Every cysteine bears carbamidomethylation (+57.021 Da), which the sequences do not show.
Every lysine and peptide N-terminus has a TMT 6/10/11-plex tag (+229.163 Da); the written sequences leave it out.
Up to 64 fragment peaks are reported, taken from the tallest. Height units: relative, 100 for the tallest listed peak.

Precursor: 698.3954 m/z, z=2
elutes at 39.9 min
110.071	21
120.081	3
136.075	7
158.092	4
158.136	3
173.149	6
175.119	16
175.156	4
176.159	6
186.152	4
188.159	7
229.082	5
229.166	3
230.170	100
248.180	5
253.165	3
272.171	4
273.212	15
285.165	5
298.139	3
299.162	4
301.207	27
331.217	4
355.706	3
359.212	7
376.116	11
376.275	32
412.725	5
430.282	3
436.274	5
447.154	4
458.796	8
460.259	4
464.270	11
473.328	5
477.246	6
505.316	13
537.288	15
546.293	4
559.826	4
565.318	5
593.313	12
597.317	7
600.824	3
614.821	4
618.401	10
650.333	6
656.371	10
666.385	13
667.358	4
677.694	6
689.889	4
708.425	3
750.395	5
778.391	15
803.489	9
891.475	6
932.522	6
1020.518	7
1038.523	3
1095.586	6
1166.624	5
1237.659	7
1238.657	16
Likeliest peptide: AYEGQIEK - confident, 99%
Molecular formula: C57[13C]8H104N12[15N]2O19; Calculated monoisotopic mass: 1394.7811 Da; Error: -3.5 ppm; Explained intensity: 51%; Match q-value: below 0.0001; Protein: Structural maintenance of chromosomes protein 2 (Smc2, Q8CG48); Residues: 849-856; Species: Mus musculus; Neutral mass: 1394.776 Da; Order not fixed by the main ion series: none
Interpreted peaks:
230.170  cleaved tag
376.275  y(1)
301.207  b(1)
273.212  a(1)
778.391  b(5)
505.316  y(2)
593.313  b(3)
464.270  b(2)
618.401  y(3)
136.075  immonium Y
1020.518  b(7)
650.333  b(4)
1095.586  y(7)
932.522  y(6)
891.475  b(6)
565.318  a(3)
750.395  a(5)
436.274  a(2)
689.889  precursor-NH3^2+

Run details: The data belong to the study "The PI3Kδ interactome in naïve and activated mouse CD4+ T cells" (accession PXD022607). The sample under study is from Mus musculus. Conditions of this sample: material: CD4+ T cell blasts; extract: streptavidin affinity purification; mixed: p110δ-AviTag vs control pull-down, unstimulated vs TCR-stimulated. The peptides result from digestion with trypsin. Fragmentation by HCD; spectra measured on Q Exactive Plus.